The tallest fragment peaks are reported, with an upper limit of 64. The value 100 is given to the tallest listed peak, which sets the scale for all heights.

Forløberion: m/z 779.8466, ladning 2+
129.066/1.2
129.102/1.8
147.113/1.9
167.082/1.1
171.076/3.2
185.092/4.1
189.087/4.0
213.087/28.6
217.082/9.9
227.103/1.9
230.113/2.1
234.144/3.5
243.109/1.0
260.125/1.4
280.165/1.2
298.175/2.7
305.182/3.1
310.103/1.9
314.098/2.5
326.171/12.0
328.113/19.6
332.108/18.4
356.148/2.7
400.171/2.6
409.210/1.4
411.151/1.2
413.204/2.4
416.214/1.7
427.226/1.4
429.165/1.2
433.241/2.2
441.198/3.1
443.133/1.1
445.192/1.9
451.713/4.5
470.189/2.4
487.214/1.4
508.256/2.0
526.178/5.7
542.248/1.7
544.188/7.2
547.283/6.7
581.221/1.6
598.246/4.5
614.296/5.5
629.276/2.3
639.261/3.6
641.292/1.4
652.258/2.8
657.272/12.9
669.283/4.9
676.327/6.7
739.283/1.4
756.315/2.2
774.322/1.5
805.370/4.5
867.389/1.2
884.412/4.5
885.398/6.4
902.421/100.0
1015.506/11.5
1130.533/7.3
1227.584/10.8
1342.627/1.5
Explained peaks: y1-H2O 129.102, y1 147.113, int(DP-CO) 185.092, a2 189.087, int(DP) 213.087, b2 217.082, int(PE) 227.103, y2 234.144, int(NQ) 243.109, y3 305.182, b3-H2O 314.098, int(PDL) 326.171, int(DDP) 328.113, b3 332.108, int(PEE) 356.148, b4-H2O 411.151, y4-NH3 416.214, b4 429.165, y4 433.241, int(DPDL) 441.198, y8++ 451.713, int(PEEN) 470.189, y9++ 508.256, b5-H2O 526.178, b5 544.188, y5 547.283, int(PEENQ) 598.246, y11++ 614.296, a6 629.276, b6-H2O 639.261, b6 657.272, int(PEENQA) 669.283, y6 676.327, y7 805.370, y8-H2O 884.412, y8-NH3 885.398, y8 902.421, y9 1015.506, y10 1130.533, y11 1227.584
Sequence: TDDPDLPEENQASK (99%)
Calculated monoisotopic mass: 1557.6795 Da
Intensity explained: 89%
Backbone bonds with an ion: 12 of 13
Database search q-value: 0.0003

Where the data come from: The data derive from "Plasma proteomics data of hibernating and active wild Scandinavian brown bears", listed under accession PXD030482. organism=Ursus arctos arctos. Sample conditions: material: blood plasma (EDTA); extract: 50K MWCO filter permeate. The enzyme used for digestion was trypsin. Spectra were acquired by HCD fragmentation; the instrument was Q Exactive HF.